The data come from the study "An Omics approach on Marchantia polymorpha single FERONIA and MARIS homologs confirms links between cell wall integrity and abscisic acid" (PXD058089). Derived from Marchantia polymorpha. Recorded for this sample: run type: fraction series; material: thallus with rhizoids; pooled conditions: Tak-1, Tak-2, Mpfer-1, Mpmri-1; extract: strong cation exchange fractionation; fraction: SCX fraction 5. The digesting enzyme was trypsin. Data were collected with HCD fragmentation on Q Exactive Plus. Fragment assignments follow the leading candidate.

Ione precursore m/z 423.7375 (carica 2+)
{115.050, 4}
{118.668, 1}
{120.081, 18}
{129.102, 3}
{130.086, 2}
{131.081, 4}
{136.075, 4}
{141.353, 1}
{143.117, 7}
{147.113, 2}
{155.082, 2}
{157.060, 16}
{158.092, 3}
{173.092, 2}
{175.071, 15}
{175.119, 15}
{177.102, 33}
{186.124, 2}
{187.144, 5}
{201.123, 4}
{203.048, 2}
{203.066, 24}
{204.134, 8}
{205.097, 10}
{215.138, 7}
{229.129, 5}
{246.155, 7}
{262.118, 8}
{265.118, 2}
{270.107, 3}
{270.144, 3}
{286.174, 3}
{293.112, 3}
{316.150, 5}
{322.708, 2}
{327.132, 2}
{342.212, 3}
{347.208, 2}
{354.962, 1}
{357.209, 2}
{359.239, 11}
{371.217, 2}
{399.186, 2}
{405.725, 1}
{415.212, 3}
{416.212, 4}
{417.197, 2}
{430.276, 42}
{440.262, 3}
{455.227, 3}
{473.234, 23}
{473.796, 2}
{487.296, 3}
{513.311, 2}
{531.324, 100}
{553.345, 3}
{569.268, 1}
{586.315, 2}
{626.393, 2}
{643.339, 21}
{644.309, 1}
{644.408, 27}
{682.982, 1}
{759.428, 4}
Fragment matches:
- y1 +R, 175.12
- y2 +A, 246.16
- y3 +L, 359.24
- y4 +A, 430.28
- y5 +T, 531.32
- y6 +I, 644.41
- y6^2+, 322.71
- y7 +D, 759.43
- b2 +SD, 203.07
- b3 +I, 316.15
- b4 +T, 417.20
- y1-17, 158.09
- y2-17, 229.13
- y3-17, 342.21
- y5-18, 513.31
- y6-18, 626.39
- y7-18^2+, 371.22
- b4-18, 399.19
- a2, 175.07
- int(TA-18), 155.08
- int(TA), 173.09
- int(IT-28), 187.14
- int(IT), 215.14
- int(ITA), 286.17
Proposed sequence: SDITALAR, 99%
Chemical formula: C35H63N11O13
Calculated monoisotopic mass: 845.4607 Da
Share of listed intensity explained: 57%
Bonds covered: 7 of 7
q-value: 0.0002
Further peaks fit a co-eluting peptide: GFGIGPDGK (2+, m/z 424.22): y1 147.11, y2 204.13, b2 205.10, b3 262.12, y4 416.21, y5 473.23, y6 586.32, y7 643.34